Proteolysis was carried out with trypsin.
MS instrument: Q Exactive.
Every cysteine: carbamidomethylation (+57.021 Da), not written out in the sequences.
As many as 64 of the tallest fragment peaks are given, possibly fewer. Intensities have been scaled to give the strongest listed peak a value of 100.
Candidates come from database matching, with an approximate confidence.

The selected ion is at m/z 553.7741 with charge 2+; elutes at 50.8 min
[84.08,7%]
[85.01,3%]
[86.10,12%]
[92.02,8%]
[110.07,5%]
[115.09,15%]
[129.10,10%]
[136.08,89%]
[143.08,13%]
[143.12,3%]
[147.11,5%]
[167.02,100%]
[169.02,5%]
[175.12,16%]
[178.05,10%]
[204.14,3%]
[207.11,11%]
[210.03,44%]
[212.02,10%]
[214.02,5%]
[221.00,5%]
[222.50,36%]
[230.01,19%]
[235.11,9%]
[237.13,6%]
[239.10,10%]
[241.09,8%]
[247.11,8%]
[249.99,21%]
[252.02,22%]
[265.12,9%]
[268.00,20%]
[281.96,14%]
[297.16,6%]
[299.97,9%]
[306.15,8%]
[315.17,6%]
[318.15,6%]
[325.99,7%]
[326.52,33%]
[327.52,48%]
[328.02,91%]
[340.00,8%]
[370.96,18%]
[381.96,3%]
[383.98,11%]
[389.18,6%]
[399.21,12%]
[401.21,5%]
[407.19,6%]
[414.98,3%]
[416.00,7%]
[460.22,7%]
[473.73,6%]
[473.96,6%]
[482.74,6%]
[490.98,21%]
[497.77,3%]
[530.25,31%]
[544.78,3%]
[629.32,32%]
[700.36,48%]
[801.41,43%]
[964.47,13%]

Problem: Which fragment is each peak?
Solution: {"y1 +R": 175.12, "y3 +SH": 399.21, "y4 +M": 530.25, "y5 +V": 629.32, "y5²⁺": 315.17, "y6 +A": 700.36, "y7 +T": 801.41, "y7²⁺": 401.21, "y8 +Y": 964.47, "y8²⁺": 482.74, "b2 +AA": 143.08, "b3 +Y": 306.15, "b4 +T": 407.19, "y8-H2O²⁺": 473.73, "b4-H2O": 389.18, "b5-H2O": 460.22, "a2": 115.09, "Imm-H": 110.07, "Imm-Y": 136.08}

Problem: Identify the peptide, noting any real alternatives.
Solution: AAYTAVMSHR, 99%

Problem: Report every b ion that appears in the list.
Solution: b2, b3 and b4.

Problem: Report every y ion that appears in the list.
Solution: y1, y3, y4, y5, y6, y7 and y8.

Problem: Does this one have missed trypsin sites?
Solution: No site was missed.

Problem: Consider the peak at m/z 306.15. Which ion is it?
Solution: The ion at m/z 306.15 is b3, corresponding to the first 3 residues (AAY), charge 1+.